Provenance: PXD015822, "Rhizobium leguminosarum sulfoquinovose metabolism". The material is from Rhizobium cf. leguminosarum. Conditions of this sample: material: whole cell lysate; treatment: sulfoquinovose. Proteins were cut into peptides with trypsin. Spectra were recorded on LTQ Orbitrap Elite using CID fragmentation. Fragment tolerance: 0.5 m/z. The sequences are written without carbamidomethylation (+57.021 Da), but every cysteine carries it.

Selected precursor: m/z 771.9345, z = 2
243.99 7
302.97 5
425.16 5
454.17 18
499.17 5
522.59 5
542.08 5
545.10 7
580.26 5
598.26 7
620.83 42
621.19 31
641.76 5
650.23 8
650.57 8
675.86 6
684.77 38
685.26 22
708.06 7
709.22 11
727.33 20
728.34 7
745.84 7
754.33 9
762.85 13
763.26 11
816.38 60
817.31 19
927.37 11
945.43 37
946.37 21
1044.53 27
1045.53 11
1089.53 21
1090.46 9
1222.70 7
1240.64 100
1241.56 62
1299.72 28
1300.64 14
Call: SSKPVVEPQHPLPK
Certainty: secure
Could also be: nothing close
Mods: none
Backbone bonds with an ion: 7 of 13
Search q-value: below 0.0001
Order taken from the database: P4-V5, P8-H10, P11-L12, P13-K14
Fragment assignments: 1240.64 is y11; 1241.56 is y11 M+1; 816.38 is y7; 620.83 is y11^2; 684.77 is y12^2; 945.43 is y8; 1299.72 is b12; 1044.53 is y9; 946.37 is y8 M+1; 1089.53 is b10; 727.33 is b7; 817.31 is y7 M+1; 454.17 is y4; 1300.64 is b12 M+1; 762.85 is precursor-18^2; 1045.53 is y9 M+1; 709.22 is b7-18; 927.37 is y8-18; 1090.46 is b10 M+1; 650.57 is b12^2; 243.99 is y2; 1222.70 is y11-18; 598.26 is b6; 675.86 is y12-18^2; 302.97 is b3; 522.59 is y9^2; 580.26 is b6-18; 499.17 is b5